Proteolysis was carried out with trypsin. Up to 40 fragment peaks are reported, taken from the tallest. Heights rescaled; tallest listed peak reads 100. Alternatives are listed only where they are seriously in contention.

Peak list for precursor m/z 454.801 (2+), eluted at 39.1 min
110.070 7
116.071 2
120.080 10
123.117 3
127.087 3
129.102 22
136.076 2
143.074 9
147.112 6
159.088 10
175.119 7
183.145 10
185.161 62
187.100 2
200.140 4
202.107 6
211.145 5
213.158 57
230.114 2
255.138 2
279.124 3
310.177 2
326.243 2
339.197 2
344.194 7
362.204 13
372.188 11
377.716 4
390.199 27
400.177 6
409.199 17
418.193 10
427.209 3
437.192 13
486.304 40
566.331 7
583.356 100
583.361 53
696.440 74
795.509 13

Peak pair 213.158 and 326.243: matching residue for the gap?
That is a gap of 113.085, so it matches leucine or isoleucine (L/I) (residue mass 113.084).

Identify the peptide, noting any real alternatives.
- IVLPPLTR - very strong

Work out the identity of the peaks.
| m/z | ion |
|---|---|
| 175.12 | y1 |
| 486.30 | y4 |
| 583.36 | y5 |
| 696.44 | y6 |
| 795.51 | y7 |
| 213.16 | b2 |
| 326.24 | b3 |
| 566.33 | y5-NH3 |
| 211.15 | int LP |

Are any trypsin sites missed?
No.

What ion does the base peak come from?
m/z 583.356 corresponds to y5, i.e. the last 5 residues (PPLTR), charge 1+.